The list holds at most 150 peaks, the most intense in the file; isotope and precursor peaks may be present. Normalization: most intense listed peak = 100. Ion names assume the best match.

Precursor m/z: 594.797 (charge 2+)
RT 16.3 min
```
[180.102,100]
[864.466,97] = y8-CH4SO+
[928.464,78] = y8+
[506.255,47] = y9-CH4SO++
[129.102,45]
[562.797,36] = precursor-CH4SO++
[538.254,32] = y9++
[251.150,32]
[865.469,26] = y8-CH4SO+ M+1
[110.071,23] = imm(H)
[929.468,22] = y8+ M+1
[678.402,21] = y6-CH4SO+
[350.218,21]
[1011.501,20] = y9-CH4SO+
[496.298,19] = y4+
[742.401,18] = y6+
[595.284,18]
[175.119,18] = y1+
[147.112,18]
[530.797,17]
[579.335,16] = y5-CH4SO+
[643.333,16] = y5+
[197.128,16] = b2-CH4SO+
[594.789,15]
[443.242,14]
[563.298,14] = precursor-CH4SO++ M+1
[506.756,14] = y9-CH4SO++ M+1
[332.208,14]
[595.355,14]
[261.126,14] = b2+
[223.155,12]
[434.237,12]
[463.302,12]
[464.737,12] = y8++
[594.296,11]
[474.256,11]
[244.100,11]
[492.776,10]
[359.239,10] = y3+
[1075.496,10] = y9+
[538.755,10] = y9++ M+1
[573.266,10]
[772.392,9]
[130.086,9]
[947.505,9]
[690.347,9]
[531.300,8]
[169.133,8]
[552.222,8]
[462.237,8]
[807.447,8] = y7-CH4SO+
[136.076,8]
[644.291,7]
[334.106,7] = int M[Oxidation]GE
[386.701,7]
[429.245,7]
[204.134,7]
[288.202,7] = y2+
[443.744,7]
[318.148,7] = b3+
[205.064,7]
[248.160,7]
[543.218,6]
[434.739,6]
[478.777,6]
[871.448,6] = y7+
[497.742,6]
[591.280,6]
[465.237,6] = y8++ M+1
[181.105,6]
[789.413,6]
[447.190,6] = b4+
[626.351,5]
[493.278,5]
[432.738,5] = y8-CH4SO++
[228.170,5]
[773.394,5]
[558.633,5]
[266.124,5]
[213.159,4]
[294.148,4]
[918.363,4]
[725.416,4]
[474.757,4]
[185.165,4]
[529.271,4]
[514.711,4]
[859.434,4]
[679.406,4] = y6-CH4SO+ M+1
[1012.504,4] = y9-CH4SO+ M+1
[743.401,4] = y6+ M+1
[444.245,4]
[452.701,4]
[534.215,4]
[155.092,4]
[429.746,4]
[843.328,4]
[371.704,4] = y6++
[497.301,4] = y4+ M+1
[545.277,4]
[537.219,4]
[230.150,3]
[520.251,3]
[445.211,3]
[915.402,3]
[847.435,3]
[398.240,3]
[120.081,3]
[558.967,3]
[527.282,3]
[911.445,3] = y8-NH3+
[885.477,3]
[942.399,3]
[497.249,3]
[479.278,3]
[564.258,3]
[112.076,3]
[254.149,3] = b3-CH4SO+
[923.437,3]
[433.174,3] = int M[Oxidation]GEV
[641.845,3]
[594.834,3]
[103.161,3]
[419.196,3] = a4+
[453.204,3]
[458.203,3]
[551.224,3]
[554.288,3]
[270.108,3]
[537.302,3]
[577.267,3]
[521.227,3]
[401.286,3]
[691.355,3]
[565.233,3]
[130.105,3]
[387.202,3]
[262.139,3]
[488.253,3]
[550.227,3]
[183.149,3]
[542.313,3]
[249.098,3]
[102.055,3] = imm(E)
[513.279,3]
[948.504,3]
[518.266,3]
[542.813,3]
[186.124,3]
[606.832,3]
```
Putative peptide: IM[Oxidation]GEVM[Oxidation]HALR 99%
PTMs: oxidation on M2 and oxidation on M6 | Calculated monoisotopic mass: 1187.5791 Da | Matched intensity: 46% | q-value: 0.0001 | Measured neutral mass: 1187.579 Da | Stretches of unproven order: none

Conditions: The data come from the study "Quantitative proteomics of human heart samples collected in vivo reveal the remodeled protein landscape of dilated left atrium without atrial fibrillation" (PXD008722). Taxon: Homo sapiens. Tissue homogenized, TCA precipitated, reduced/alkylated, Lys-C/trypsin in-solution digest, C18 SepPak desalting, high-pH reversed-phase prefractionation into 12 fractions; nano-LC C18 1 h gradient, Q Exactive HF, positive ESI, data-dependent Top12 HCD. The sample: material: right atrium biopsy; clinical group: mitral valve regurgitation; fraction: 2. Proteolysis was carried out with trypsin. Precursor fragmentation: HCD.